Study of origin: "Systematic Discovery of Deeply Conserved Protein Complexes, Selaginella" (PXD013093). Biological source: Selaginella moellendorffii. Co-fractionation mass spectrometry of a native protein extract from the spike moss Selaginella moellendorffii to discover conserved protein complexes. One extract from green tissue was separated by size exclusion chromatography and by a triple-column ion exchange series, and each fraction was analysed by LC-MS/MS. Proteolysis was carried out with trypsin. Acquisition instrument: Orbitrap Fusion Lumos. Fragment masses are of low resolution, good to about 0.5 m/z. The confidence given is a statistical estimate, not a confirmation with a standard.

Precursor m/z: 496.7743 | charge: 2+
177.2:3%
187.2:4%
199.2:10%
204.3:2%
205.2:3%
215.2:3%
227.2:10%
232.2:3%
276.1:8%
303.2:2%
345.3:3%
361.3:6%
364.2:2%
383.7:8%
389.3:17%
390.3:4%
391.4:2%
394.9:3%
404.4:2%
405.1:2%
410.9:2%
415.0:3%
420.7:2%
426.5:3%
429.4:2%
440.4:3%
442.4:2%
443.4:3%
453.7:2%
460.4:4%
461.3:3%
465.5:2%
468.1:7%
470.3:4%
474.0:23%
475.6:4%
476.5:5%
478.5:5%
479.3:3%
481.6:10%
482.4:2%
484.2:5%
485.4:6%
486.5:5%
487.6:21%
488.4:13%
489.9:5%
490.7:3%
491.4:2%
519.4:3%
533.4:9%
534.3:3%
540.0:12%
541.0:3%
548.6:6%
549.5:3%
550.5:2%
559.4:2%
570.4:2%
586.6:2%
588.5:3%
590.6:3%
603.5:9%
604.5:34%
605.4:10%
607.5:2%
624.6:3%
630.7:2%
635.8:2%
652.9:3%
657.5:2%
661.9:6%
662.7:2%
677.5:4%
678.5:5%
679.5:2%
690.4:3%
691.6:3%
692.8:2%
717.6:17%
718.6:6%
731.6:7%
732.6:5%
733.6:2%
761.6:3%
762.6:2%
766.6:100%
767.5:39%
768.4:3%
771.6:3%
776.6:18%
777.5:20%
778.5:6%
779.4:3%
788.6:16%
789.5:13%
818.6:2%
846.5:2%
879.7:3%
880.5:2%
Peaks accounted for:
y2 204.3
y4 404.4
y5 533.4
y6 604.5
y7 717.6
y8 788.6
b2 205.2
b3 276.1
b4 389.3
b5 460.4
b7 690.4
b8 789.5
b9 846.5
b5-H2O 442.4
a2 177.2
parent-H2O(2+) 487.6
b4+i 390.3
y5+i 534.3
y6+i 605.4
y7+i 718.6
Rank 1: GFAIAETVGK
Chance of being right: 0.99
Formula: C45H73N11O14
Monoisotopic mass: 991.5338 Da
Bond coverage: 8 of 9
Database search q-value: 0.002
Observed mass: 991.534 Da